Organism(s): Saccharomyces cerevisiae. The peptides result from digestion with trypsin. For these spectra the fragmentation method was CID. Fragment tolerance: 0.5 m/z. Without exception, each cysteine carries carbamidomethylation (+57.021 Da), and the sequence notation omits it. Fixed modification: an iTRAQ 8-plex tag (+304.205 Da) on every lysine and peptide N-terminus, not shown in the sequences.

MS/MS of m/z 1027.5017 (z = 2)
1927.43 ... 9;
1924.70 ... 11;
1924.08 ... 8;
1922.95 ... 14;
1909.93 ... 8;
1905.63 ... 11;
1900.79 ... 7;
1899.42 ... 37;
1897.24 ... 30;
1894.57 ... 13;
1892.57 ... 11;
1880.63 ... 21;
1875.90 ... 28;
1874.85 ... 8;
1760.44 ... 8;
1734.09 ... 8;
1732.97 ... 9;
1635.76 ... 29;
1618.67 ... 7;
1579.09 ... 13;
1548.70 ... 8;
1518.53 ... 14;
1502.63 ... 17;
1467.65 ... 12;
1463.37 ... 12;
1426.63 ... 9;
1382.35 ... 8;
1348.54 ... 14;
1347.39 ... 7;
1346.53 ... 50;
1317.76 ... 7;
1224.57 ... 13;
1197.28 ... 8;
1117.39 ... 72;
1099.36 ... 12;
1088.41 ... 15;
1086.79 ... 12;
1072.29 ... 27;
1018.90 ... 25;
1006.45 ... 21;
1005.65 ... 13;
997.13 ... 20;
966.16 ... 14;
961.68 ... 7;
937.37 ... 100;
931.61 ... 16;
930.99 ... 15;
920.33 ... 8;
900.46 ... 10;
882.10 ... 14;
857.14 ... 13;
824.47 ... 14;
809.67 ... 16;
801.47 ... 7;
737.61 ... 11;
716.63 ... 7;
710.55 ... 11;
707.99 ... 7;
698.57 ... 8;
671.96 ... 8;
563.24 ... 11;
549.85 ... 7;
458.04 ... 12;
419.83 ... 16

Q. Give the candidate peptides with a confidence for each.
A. NSSDNDSVTNEEGLIR [very strong, 99%]

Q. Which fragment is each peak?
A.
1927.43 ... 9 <none>;
1924.70 ... 11 <none>;
1924.08 ... 8 <none>;
1922.95 ... 14 <none>;
1909.93 ... 8 <none>;
1905.63 ... 11 <none>;
1900.79 ... 7 <none>;
1899.42 ... 37 <none>;
1897.24 ... 30 <none>;
1894.57 ... 13 <none>;
1892.57 ... 11 <none>;
1880.63 ... 21 <none>;
1875.90 ... 28 <none>;
1874.85 ... 8 <none>;
1760.44 ... 8 <none>;
1734.09 ... 8 <none>;
1732.97 ... 9 <none>;
1635.76 ... 29 <y(15)>;
1618.67 ... 7 <y(15)-NH3>;
1579.09 ... 13 <none>;
1548.70 ... 8 <y(14)>;
1518.53 ... 14 <none>;
1502.63 ... 17 <none>;
1467.65 ... 12 <b(11)>;
1463.37 ... 12 <none>;
1426.63 ... 9 <none>;
1382.35 ... 8 <none>;
1348.54 ... 14 <none>;
1347.39 ... 7 <y(12) 13C>;
1346.53 ... 50 <y(12)>;
1317.76 ... 7 <none>;
1224.57 ... 13 <b(9)>;
1197.28 ... 8 <none>;
1117.39 ... 72 <y(10)>;
1099.36 ... 12 <none>;
1088.41 ... 15 <none>;
1086.79 ... 12 <none>;
1072.29 ... 27 <none>;
1018.90 ... 25 <none>;
1006.45 ... 21 <b(7)-H2O>;
1005.65 ... 13 <none>;
997.13 ... 20 <none>;
966.16 ... 14 <none>;
961.68 ... 7 <none>;
937.37 ... 100 <b(6)>;
931.61 ... 16 <y(8)>;
930.99 ... 15 <none>;
920.33 ... 8 <b(6)-NH3>;
900.46 ... 10 <none>;
882.10 ... 14 <none>;
857.14 ... 13 <none>;
824.47 ... 14 <none>;
809.67 ... 16 <none>;
801.47 ... 7 <none>;
737.61 ... 11 <none>;
716.63 ... 7 <none>;
710.55 ... 11 <none>;
707.99 ... 7 <none>;
698.57 ... 8 <none>;
671.96 ... 8 <none>;
563.24 ... 11 <none>;
549.85 ... 7 <none>;
458.04 ... 12 <y(4)>;
419.83 ... 16 <none>

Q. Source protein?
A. Protein SOF1 (SOF1, P33750), residues 159 to 174.